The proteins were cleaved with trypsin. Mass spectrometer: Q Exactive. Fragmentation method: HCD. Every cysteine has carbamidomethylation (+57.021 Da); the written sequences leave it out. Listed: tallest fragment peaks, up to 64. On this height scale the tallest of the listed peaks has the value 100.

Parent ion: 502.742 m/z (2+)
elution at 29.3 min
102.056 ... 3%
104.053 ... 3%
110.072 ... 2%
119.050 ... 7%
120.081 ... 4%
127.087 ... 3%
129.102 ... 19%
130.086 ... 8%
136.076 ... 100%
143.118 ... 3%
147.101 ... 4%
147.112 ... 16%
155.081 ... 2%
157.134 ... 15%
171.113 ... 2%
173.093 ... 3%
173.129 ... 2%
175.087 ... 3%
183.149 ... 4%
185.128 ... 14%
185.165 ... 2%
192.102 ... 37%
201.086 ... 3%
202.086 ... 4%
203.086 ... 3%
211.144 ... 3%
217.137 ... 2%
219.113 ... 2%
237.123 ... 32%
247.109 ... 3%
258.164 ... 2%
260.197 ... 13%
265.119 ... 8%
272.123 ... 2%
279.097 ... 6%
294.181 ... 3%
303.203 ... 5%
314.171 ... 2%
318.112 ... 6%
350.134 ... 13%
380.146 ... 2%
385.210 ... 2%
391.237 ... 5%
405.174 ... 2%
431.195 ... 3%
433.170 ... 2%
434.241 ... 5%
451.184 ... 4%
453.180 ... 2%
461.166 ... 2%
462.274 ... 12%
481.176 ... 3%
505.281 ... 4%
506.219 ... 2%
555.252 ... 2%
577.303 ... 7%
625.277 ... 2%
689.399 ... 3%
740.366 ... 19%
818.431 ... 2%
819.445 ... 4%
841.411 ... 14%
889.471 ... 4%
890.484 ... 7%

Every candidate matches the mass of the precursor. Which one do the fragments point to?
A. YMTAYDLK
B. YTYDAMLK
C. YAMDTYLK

Best fit: B

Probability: 99%
Peak assignments: 147.112 y1 | 260.197 y2 | 391.237 y3 | 462.274 y4 | 577.303 y5 | 740.366 y6 | 841.411 y7 | 265.119 b2 | 129.102 y1-H2O | 130.086 y1-NH3 | 247.109 b2-H2O | 237.123 a2 | 203.086 int(AM) | 279.097 int(YD) | 318.112 int(DAM) | 350.134 int(YDA) | 380.146 int(TYD) | 431.195 int(DAML) | 451.184 int(TYDA) | 481.176 int(YDAM) | 104.053 imm. M | 136.076 imm. Y